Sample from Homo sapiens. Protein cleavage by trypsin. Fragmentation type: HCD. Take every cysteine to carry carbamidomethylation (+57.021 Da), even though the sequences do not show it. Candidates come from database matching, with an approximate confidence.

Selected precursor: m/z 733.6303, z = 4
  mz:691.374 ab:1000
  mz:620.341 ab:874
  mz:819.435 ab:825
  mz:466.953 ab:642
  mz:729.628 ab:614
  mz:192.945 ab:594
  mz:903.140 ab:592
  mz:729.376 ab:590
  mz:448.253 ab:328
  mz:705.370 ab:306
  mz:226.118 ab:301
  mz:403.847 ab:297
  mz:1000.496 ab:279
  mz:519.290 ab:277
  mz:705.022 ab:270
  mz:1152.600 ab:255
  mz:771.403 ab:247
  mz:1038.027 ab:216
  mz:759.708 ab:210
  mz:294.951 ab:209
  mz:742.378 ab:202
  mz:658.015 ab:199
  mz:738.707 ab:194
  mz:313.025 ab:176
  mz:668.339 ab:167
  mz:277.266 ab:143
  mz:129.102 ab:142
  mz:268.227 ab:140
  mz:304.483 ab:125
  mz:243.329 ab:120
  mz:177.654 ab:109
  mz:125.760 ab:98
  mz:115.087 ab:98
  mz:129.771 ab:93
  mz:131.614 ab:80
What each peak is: y4 at 448.25, y5 at 519.29, y6 at 620.34, y7 at 691.37, y8 at 819.44, b2 at 226.12, b14^2 at 771.40, b18^2 at 1000.50, b19^3 at 705.02, y19-H2O^2 at 1038.03, precursor-NH3^4 at 729.38, precursor-NH3^4 M+1 at 729.63
Proposed sequence: PQSGMKPLTEGMRKNGTWLQATAATTR
ID confidence: very likely
Elemental formula: C124H207N39O39S2
Cleavages seen: 8 of 26
Protein: Diphthine methyltransferase (DPH7, Q9BTV6)
Location: 392-418
Protein's organism: Homo sapiens
Stretches of unproven order: P1-Q2, S3-K14, N15-W18, A24-R27